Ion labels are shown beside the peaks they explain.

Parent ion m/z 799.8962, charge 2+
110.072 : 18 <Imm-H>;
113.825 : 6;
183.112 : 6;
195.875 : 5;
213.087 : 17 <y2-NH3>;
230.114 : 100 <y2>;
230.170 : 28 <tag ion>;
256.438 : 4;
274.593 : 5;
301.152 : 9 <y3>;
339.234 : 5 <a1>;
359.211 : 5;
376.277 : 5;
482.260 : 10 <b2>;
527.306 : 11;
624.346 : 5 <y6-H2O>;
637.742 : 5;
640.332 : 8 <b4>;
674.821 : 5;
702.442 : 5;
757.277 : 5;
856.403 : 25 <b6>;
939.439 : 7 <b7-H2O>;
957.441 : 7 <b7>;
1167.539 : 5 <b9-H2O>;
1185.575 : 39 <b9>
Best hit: (tmt)-HDSATDTIDIAPN
Conf.: secure
Modified residues: a TMT 6/10/11-plex tag on the N-terminus
Chemical formula: C64[13C]4H108N17[15N]O26
Error: -0.5 ppm
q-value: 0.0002
Source protein: TGF-beta receptor type-1 (TGFBR1, P36897)
Location: 358-370
Species: Homo sapiens
Cleavage: one end was not made by the enzyme
Order taken from the database: H1-D2, S3-A4, T5-D6, I8-D9, P12-N13

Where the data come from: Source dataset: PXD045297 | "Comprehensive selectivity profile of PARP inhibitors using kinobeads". Taxonomy: Homo sapiens. The sample: material: lysate mix of HEK293, K-562, HepG2 cells and placenta; method: kinobeads pull-down, TMT labelled. The peptides come from proteins digested with trypsin.